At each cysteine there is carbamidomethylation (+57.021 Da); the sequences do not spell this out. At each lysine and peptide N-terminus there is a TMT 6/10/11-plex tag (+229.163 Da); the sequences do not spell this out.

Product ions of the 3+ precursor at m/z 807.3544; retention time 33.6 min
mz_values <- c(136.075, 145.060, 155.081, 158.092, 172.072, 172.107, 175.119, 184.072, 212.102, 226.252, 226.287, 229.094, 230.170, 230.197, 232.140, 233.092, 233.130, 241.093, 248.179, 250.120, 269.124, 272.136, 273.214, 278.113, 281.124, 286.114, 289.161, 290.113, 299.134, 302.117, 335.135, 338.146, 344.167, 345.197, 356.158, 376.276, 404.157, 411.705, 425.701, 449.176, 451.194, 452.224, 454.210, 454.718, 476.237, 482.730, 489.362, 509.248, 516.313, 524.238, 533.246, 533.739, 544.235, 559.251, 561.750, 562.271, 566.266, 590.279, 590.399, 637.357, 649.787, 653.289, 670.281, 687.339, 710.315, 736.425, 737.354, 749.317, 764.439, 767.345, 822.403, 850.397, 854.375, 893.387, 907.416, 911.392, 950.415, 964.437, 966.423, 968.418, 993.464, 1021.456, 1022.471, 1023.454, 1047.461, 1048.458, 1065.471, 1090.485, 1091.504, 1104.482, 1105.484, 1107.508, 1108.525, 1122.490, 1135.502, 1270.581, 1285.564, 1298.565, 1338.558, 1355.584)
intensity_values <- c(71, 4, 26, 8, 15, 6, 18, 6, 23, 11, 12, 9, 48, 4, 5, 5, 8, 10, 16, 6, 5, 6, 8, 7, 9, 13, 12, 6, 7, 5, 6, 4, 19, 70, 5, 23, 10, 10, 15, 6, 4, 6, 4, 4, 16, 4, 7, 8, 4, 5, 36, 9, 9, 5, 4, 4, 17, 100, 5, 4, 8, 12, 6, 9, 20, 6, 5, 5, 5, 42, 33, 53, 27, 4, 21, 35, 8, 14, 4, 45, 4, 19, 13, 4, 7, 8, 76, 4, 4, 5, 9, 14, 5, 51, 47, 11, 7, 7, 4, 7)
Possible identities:
- N[Deamidated]MGGPYGGGNYGPGGSGGSGGYGGR (99%)
Modifications: deamidation on N1; Molecular formula: C98[13C]4H147N30[15N]O36S; Calculated mass: 2419.0450 Da; Error: -1.5 ppm; Matched intensity: 74%; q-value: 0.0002; Species: Homo sapiens; Neutral mass: 2419.041 Da
What each peak is: 175.119 y1+; 232.140 y2+; 289.161 y3+; 452.224 y4+; 509.248 y5+; 566.266 y6+; 710.315 y8+; 767.345 y9+; 854.375 y10+; 911.392 y11+; 968.418 y12+; 1065.471 y13+; 1122.490 y14+; 561.750 y14++; 1285.564 y15+; 345.197 b1+; 476.237 b2+; 590.279 b4+; 687.339 b5+; 850.397 b6+; 907.416 b7+; 964.437 b8+; 1021.456 b9+; 1135.502 b10+; 1298.565 b11+; 1355.584 b12+; 158.092 y1-NH3+; 272.136 y3-NH3+; 893.387 y11-H2O+; 950.415 y12-H2O+; 1047.461 y13-H2O+; 524.238 y13-H2O++; 1104.482 y14-H2O+; 1338.558 b12-NH3+; 822.403 a6+; 993.464 a9+; 1107.508 a10+; 145.060 internal GS; 155.081 internal GP; 172.072 internal GN; 212.102 internal GGP; 229.094 internal GGN; 250.120 internal NY-CO; 269.124 internal GPGG; 278.113 internal NY; 286.114 internal GGGN; 299.134 internal PGGS; 335.135 internal GNY; 356.158 internal PGGSG; 136.075 imm(Y); 230.170 tag ion; 1048.458 y13-H2O+ 13C

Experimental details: Species of origin: Homo sapiens. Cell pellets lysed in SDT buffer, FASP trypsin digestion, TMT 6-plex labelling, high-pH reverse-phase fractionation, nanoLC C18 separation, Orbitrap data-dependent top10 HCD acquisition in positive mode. Recorded for this sample: strain: SaOS-2; material: osteosarcoma cells; tmt mix: MST4 overexpression and empty vector control, three replicates each. The digest was prepared with trypsin. Instrument: Orbitrap Fusion; fragmentation: HCD.